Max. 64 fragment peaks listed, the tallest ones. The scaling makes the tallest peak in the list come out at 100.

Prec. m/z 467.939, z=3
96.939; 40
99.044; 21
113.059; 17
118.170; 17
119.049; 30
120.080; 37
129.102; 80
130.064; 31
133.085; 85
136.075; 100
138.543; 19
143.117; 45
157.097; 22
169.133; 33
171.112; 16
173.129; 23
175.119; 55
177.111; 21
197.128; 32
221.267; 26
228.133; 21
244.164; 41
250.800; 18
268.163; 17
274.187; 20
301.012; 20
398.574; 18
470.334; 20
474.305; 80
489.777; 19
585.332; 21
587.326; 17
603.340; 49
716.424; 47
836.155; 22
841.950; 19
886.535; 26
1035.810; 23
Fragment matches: a2 = 129.102, Y immonium = 136.075, int VA-CO = 143.117, b2 = 157.097, int PV-CO = 169.133, int VA = 171.112, y1 = 175.119, int PV = 197.128, int PVA = 268.163, y2 = 274.187, y4 = 474.305, y5-H2O = 585.332, b6 = 587.326, y5 = 603.340, y6 = 716.424, y8 = 886.535
Putative peptide: GVYPVAVLESLVR
How sure: secure
Molecular formula: C65H108N16O18
Calculated monoisotopic mass: 1400.8028 Da
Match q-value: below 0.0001
From protein: Uncharacterized protein (NITMOv2_0502, A0A0K2G7L3)
Protein positions: 31-43
Species: Nitrospira moscoviensis
Neutral mass: 1400.795 Da
Order not fixed by the main ion series: G1-V2, Y3-V5, S10-L11

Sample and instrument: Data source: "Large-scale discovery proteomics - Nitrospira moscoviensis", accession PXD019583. Species of origin: Nitrospira moscoviensis. The sample: run type: fraction series; strain: M-1; genome: NZ_CP011801.1; material: cells; medium: NOB mineral salts medium with nitrite; setting: membrane bioreactor, steady state; extract: soluble protein fraction, high pH reversed-phase fractionated; fraction: high pH fraction 6. The proteins had been digested by trypsin. Instrument for these spectra: Q Exactive.